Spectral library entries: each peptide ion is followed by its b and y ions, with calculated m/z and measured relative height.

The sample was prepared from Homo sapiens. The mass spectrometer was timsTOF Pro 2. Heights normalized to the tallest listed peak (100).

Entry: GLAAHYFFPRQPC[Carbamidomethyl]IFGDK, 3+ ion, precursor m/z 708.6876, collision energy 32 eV
BEGIN PEAKS
242.150 : 39 (b_3)
450.246 : 96 (b_5)
466.230 : 28 (y_4)
579.314 : 49 (y_5)
580.804 : 94 (b_10²⁺)
609.308 : 73 (y_10²⁺)
613.309 : 38 (b_6)
682.843 : 83 (y_11²⁺)
693.359 : 37 (b_12²⁺)
756.377 : 64 (y_12²⁺)
760.378 : 19 (b_7)
773.375 : 58 (b_13²⁺)
829.917 : 59 (b_14²⁺)
836.397 : 30 (y_7)
837.909 : 79 (y_13²⁺)
903.451 : 79 (b_15²⁺)
906.438 : 100 (y_14²⁺)
907.446 : 41 (b_8)
977.475 : 59 (y_16²⁺)
1364.678 : 47 (y_11)
END PEAKS

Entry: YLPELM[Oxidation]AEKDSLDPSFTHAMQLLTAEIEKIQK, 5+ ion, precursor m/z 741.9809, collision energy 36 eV
BEGIN PEAKS
277.155 : 33 (b_2)
323.200 : 57 (y_5²⁺)
388.255 : 62 (y_3)
479.782 : 64 (y_8²⁺)
516.350 : 46 (y_4)
530.306 : 100 (y_9²⁺)
586.848 : 54 (y_10²⁺)
645.393 : 38 (y_5)
758.477 : 17 (y_6)
761.361 : 59 (b_13²⁺)
772.939 : 56 (y_13²⁺)
808.458 : 57 (y_14²⁺)
834.407 : 33 (b_7)
876.987 : 57 (y_15²⁺)
887.520 : 47 (y_7)
927.511 : 55 (y_16²⁺)
958.557 : 39 (y_8)
1001.046 : 36 (y_17²⁺)
1044.562 : 46 (y_18²⁺)
1059.604 : 54 (y_9)
1093.088 : 39 (y_19²⁺)
1150.601 : 52 (y_20²⁺)
1172.688 : 17 (y_10)
1413.831 : 30 (y_12)
END PEAKS

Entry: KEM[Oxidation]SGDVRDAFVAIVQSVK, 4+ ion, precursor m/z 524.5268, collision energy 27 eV
BEGIN PEAKS
333.213 : 35 (y_3)
461.272 : 56 (y_4)
517.732 : 46 (b_9²⁺)
553.251 : 89 (b_10²⁺)
560.340 : 100 (y_5)
626.785 : 98 (b_11²⁺)
664.261 : 39 (b_6)
673.424 : 57 (y_6)
676.319 : 60 (b_12²⁺)
711.838 : 71 (b_13²⁺)
744.461 : 31 (y_7)
768.380 : 42 (b_14²⁺)
843.530 : 26 (y_8)
1546.859 : 4 (y_14)
END PEAKS

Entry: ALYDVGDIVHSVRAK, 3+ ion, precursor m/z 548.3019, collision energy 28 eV
BEGIN PEAKS
348.192 : 27 (b_3)
398.743 : 37 (y_7²⁺)
455.285 : 26 (y_8²⁺)
463.219 : 28 (b_4)
473.319 : 29 (y_4)
541.309 : 80 (y_10²⁺)
560.352 : 27 (y_5)
562.287 : 24 (b_5)
590.844 : 97 (y_11²⁺)
648.357 : 75 (y_12²⁺)
697.410 : 22 (y_6)
729.889 : 100 (y_13²⁺)
734.336 : 10 (b_7)
786.431 : 23 (y_14²⁺)
796.479 : 22 (y_7)
909.563 : 19 (y_8)
1081.611 : 18 (y_10)
1180.680 : 18 (y_11)
1295.707 : 20 (y_12)
END PEAKS

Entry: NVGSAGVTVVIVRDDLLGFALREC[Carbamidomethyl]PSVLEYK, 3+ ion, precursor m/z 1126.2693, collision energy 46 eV
BEGIN PEAKS
271.140 : 72 (b_3)
310.176 : 100 (y_2)
486.231 : 52 (b_6)
552.303 : 91 (y_4)
585.299 : 48 (b_7)
684.386 : 40 (b_14²⁺)
785.415 : 38 (b_9)
883.494 : 33 (b_18²⁺)
995.487 : 35 (y_8)
1124.529 : 45 (y_9)
1127.139 : 66 (b_22²⁺)
1191.661 : 44 (b_23²⁺)
1247.162 : 62 (y_21²⁺)
1271.676 : 22 (b_24²⁺)
1296.696 : 89 (y_22²⁺)
1396.754 : 33 (y_24²⁺)
1413.253 : 75 (b_27²⁺)
1446.289 : 18 (y_25²⁺)
1474.799 : 20 (y_26²⁺)
1534.316 : 92 (b_29²⁺)
1615.848 : 38 (b_30²⁺)
END PEAKS

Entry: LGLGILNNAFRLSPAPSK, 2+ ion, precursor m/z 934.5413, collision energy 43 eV
BEGIN PEAKS
331.198 : 92 (y_3)
454.302 : 62 (b_5)
499.287 : 100 (y_5)
567.386 : 65 (b_6)
586.320 : 45 (y_6)
1002.573 : 65 (y_9)
1013.578 : 55 (b_10)
1073.610 : 51 (y_10)
1187.653 : 45 (y_11)
1282.763 : 35 (b_12)
1369.795 : 31 (b_13)
1466.848 : 54 (b_14)
END PEAKS